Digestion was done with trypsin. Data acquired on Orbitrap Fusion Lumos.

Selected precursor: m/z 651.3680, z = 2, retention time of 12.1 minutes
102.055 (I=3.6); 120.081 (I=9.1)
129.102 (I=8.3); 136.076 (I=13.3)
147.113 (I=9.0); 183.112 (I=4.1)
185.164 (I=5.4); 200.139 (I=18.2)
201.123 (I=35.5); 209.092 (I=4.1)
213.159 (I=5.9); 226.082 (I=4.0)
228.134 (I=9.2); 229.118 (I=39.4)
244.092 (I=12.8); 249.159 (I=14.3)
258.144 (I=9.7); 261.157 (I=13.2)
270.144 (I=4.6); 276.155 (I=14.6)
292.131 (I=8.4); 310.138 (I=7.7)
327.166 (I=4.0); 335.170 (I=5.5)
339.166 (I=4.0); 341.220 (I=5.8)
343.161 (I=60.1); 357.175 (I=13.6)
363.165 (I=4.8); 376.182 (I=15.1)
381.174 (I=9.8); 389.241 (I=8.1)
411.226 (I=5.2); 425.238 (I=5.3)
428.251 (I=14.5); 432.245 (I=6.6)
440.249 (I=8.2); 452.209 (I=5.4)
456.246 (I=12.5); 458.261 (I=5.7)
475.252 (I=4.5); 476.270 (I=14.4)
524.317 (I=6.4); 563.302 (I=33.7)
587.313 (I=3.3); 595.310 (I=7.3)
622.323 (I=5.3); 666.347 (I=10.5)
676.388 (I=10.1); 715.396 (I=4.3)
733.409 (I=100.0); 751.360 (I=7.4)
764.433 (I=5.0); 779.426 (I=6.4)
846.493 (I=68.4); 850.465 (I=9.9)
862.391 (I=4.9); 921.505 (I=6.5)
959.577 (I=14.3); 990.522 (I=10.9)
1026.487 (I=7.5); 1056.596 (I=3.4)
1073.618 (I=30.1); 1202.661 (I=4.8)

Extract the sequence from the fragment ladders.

Precursor record: m/z 651.3680 | charge 2+ | neutral mass 1300.721 Da.

We read the y series from the C-terminus, starting from water plus a proton (19.018):
y1 147.113: +128.095 = K
y2 276.155: +129.042 = E
y3 389.241: +113.086 = L/I
y4 476.270: +87.029 = S
y5 563.302: +87.032 = S
y6 676.388: +113.086 = L/I
y7 733.409: +57.021 = G
y8 846.493: +113.084 = L/I
y9 959.577: +113.084 = L/I
y10 1073.618: +114.041 = N
y11 1202.661: +129.043 = E
Subtracting the last y ion from MH+: 99.07 = V

b ladder (N-terminus first), start = proton (1.007):
b2 229.118: +228.111 = possibly D + L/I, or E + V, or M + P
b3 343.161: +114.043 = N
b4 456.246: +113.085 = L/I

Peptide match VENLLGISSLEK; calc. mass 1300.724 Da. The mass differences alone cannot distinguish L from I.

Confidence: 99%
Annotation:
m/z 102.055: immonium E
m/z 129.102: y1-18
m/z 147.113: y1
m/z 200.139: internal-NL-28
m/z 201.123: a2
m/z 226.082: internal-EN-18
m/z 228.134: internal-NL
m/z 229.118: b2
m/z 244.092: internal-EN
m/z 258.144: y2-18
m/z 276.155: y2
m/z 339.166: internal-ENL-18
m/z 341.220: internal-NLL
m/z 343.161: b3
m/z 357.175: internal-ENL
m/z 389.241: y3
m/z 428.251: a4
m/z 456.246: b4
m/z 458.261: y4-18
m/z 476.270: y4
m/z 563.302: y5
m/z 676.388: y6
m/z 715.396: y7-18
m/z 733.409: y7
m/z 846.493: y8
m/z 959.577: y9
m/z 1056.596: y10-17
m/z 1073.618: y10
m/z 1202.661: y11